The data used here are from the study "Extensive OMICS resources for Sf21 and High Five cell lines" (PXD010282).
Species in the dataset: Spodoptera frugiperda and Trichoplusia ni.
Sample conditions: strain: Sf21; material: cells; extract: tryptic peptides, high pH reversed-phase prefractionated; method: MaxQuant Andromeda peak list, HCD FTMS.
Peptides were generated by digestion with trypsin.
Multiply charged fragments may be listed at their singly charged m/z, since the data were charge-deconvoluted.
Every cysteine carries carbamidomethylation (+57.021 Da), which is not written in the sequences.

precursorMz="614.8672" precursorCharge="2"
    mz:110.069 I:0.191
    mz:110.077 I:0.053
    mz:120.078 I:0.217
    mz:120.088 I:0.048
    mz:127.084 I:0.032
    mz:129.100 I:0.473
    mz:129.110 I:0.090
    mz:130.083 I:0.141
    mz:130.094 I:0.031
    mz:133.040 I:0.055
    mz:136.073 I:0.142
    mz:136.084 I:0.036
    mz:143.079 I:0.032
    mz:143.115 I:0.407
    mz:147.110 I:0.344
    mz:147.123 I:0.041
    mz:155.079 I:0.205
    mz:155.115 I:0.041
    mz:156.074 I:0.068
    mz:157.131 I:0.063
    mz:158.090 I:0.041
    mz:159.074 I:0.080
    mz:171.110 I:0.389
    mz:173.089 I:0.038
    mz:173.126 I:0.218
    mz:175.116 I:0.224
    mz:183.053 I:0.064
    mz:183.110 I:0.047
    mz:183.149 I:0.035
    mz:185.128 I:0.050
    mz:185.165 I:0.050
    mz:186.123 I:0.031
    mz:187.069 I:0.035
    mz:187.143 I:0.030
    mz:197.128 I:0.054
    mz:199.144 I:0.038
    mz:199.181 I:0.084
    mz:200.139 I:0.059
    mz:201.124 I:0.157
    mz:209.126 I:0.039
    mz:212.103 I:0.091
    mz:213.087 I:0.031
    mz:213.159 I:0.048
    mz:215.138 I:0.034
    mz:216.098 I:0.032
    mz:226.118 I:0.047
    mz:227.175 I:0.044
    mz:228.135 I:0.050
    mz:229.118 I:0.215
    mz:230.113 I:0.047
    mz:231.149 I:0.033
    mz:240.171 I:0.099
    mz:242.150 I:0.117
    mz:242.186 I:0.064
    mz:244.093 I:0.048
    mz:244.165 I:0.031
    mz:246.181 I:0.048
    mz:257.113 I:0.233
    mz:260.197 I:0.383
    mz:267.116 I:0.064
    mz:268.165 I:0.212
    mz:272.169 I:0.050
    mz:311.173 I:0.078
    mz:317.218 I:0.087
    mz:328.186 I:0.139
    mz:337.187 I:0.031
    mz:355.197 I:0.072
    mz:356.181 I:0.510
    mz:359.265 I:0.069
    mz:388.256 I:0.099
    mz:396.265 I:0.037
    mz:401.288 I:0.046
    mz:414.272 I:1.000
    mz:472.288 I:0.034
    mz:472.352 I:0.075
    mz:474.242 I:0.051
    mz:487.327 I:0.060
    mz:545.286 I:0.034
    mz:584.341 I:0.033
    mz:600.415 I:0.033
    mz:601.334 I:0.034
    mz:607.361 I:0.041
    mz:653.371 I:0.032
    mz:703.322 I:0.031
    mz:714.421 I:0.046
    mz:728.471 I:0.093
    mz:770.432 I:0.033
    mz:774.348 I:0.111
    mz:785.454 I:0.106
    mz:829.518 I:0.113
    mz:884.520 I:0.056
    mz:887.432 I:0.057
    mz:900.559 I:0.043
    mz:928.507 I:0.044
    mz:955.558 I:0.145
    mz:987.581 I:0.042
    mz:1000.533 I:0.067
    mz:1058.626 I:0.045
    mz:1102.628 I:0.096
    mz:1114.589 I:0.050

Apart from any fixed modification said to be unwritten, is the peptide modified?
None to report.

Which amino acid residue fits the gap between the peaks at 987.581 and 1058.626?
Measured gap 71.045 versus residue mass 71.037: a match to alanine (A).

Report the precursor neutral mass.
The value is 1227.720 Da, the product of (m/z − 1.00728) and 2.

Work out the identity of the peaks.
{"y_1": 147.110, "y_2": 246.181, "y_3": 317.218, "y_4": 388.256, "y_5": 487.327, "y_6": 600.415, "y_8": 728.471, "y_9": 829.518, "y_10": 900.559, "y_11": 987.581, "y_12": 1058.626, "b_2": 171.110, "b_3": 242.150, "b_4-H2O": 311.173, "a_2": 143.115}

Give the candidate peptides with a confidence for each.
AVASATGALVAAVK (0.99)

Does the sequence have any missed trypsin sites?
It has none.

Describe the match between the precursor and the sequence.
With a calculated m/z of 614.8666, the error comes to +0.9 ppm.

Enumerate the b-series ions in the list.
b2 and b3.